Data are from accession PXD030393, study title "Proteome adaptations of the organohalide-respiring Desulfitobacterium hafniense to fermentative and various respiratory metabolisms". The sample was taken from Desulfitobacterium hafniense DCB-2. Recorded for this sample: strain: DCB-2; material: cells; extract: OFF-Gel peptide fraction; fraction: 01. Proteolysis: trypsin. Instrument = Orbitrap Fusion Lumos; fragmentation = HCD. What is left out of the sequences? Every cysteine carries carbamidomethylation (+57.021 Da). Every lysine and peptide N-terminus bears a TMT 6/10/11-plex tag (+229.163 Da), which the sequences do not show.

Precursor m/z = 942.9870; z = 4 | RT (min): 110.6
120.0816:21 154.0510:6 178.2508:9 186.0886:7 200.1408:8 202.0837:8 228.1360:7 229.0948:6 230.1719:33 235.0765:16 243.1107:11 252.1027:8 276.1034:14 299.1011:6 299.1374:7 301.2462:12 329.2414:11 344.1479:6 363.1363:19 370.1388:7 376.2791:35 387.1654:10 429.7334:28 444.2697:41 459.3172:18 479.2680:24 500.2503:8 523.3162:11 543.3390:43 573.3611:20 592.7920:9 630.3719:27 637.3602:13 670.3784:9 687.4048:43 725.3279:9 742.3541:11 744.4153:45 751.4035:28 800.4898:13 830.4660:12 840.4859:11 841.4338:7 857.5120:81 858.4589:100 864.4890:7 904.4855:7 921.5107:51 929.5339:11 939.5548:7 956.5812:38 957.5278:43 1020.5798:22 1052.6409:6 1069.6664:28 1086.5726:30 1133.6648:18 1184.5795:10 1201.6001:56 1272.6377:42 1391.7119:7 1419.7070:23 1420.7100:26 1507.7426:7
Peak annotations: 120.0816 immonium F | 186.0886 AN internal | 200.1408 NI-CO internal | 202.0837 SN internal | 228.1360 NI internal | 229.0948 NN internal | 230.1719 whole tag | 235.0765 SM[+15.9949] internal | 243.1107 QN internal | 276.1034 M[+15.9949]Q internal | 301.2462 a1 | 329.2414 b1 | 344.1479 VED internal | 363.1363 SM[+15.9949]Q internal | 376.2791 y1 | 387.1654 NSGQ internal | 444.2697 b2 | 459.3172 y2-CH4SO | 523.3162 y2 | 543.3390 b3 | 573.3611 y3-CH4SO | 630.3719 b4 | 637.3602 y3 | 687.4048 y4-CH4SO | 744.4153 b5 | 751.4035 y4 | 800.4898 y5-CH4SO | 830.4660 a6 | 841.4338 b6-NH3 | 857.5120 y6-CH4SO | 858.4589 b6 | 864.4890 y5 | 904.4855 y6-NH3 | 921.5107 y6 | 929.5339 a7 | 956.5812 y7-CH4SO | 957.5278 b7 | 1020.5798 y7 | 1069.6664 y8-CH4SO | 1086.5726 b8 | 1133.6648 y8 | 1184.5795 b9-NH3 | 1201.6001 b9 | 1272.6377 b10 | 1391.7119 a11 | 1419.7070 b11 | 1420.7100 b11 iso1
Sequence: VDVSNNVEDAFSM[+15.9949]QIGANSGQNILVGINNM[+15.9949]K [very high, 99%]
Modified residues: oxidation on M13 and oxidation on M30
Calculated monoisotopic mass: 3767.8864 Da
Mass error: +8.6 ppm
Backbone bonds with an ion: 19 of 30
Precursor neutral mass: 3767.919 Da
Stretches of unproven order: S12-I23